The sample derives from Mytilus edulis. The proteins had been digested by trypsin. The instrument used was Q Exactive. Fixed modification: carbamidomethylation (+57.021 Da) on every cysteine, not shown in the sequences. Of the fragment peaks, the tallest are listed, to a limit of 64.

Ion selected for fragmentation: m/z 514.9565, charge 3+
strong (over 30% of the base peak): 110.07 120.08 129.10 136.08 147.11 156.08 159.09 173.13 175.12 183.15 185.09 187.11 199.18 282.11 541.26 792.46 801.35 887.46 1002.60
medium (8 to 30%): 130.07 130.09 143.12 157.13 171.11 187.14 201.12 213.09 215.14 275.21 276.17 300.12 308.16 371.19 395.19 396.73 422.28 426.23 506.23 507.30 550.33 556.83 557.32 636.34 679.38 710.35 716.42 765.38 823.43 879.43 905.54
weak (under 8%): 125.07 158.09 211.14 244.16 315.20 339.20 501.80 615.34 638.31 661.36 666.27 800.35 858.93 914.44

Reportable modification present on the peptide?
Nope.

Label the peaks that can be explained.
120.08 = imm(F); 129.10 = y1-H2O; 792.46 = y6; 185.09 = a2; 1002.60 = y8; 541.26 = b5; 282.11 = b3-H2O; 147.11 = y1; 130.09 = y1-NH3; 426.23 = internal PSIQ; 395.19 = b4-H2O; 679.38 = y5; 300.12 = b3; 213.09 = b2; 557.32 = y9-NH3++; 371.19 = internal LEQ; 550.33 = y4; 905.54 = y7; 422.28 = y3; 556.83 = y9-H2O++; 396.73 = y6++; 275.21 = y2; 501.80 = y8++; 339.20 = internal IQP; 638.31 = b6; 661.36 = y5-H2O

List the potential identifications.
1) DPSIQPILEQFKK | 99%

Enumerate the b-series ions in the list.
b2, b3, b5 and b6.